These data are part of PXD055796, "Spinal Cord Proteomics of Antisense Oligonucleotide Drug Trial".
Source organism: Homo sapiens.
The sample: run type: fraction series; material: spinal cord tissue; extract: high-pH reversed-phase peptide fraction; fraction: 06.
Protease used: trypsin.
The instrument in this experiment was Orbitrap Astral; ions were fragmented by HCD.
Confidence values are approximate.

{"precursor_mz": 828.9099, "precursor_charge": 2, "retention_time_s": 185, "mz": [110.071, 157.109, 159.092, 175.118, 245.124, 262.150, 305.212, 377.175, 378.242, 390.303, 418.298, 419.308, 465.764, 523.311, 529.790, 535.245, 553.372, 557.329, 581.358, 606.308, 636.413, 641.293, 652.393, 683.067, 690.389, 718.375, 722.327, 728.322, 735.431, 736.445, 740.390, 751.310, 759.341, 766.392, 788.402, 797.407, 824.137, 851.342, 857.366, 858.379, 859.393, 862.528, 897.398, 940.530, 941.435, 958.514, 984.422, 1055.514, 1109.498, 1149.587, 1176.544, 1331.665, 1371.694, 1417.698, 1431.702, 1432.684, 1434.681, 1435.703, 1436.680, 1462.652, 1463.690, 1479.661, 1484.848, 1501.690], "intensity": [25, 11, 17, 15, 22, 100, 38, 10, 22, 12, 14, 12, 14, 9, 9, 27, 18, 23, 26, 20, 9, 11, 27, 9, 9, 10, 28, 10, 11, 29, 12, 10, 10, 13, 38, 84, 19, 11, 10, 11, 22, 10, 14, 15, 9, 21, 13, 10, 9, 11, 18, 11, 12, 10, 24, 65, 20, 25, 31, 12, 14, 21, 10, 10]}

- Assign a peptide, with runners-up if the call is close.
  (+304.21)-IYAM(+15.99)HWGTDSR (0.99)

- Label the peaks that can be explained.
  110.07,immonium H
157.11,y1-H2O
159.09,immonium W
175.12,y1
245.12,y2-NH3
262.15,y2
305.21,cleaved tag
377.18,y3
390.30,a1
418.30,b1
535.25,y5
581.36,b2
652.39,b3
735.43,b4-CH4SO
858.38,y7
1331.67,b9-CH4SO

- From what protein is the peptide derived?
  Guanine nucleotide-binding protein G(I)/G(S)/G(T) subunit beta-2 (GNB2, P62879), residues 58 to 68 (not unique: other genes encoding it, 1).